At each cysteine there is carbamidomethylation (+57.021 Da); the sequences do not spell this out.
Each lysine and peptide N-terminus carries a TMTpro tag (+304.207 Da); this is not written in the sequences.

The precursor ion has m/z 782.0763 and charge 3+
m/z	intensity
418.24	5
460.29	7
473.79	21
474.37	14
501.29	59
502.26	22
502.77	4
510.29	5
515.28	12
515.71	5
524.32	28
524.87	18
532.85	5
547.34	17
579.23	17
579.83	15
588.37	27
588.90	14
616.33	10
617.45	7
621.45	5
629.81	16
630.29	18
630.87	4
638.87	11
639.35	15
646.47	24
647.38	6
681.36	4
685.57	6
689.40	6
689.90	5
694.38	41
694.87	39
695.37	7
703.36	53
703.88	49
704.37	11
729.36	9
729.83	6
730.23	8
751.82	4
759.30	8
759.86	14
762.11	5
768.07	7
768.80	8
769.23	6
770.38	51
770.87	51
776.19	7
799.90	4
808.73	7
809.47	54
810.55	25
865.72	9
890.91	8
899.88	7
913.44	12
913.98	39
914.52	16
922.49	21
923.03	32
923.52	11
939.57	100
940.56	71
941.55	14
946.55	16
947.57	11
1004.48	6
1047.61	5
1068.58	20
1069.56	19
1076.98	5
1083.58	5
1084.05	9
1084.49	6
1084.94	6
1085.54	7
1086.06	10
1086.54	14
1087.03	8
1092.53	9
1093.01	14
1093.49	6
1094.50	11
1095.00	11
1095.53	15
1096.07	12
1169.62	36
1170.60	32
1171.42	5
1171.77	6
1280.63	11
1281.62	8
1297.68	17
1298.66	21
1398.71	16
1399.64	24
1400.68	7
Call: LEVYHTQTEPIIDYYR - 99%
Modified residues: only the fixed ones
Calculated mass: 2343.2072 Da
Precursor error: -0.0 ppm
Share of listed intensity explained: 48%
Backbone bonds with an ion: 13 of 15
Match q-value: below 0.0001
Species: Streptomyces formicae
Observed mass: 2343.207 Da
Stretches of unproven order: P10-I11
Explained peaks:
mz,ion
501.29,y3 +YYR
616.33,y4 +D
729.36,y5 +I
939.57,y7 +PI
1068.58,y8 +E
1169.62,y9 +T
1297.68,y10 +Q
1398.71,y11 +T
418.24,b1 +L
547.34,b2 +E
646.47,b3 +V
809.47,b4 +Y
946.55,b5 +H
473.79,b5++
1047.61,b6 +T
524.32,b6++
588.37,b7++ +Q
639.35,b8++ +T
703.36,b9++ +E
1085.54,b15++
1280.63,y10-NH3
694.38,b9-H2O++
922.49,b13++ or y7-NH3
502.26,y3 isotope
647.38,b3 isotope
810.55,b4 isotope
940.56,y7 isotope
947.57,b5 isotope
1170.60,y9 isotope
1281.62,y10-NH3 isotope

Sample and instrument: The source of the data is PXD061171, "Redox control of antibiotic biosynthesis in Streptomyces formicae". The sample analysed here came from Streptomyces formicae. Experimental condition: material: whole-cell biomass; medium: SFM agar; time: 5 days growth. The digestion used trypsin. The instrument was Orbitrap Eclipse, and the fragmentation method was CID. Fragment masses are of low resolution, good to about 0.5 m/z.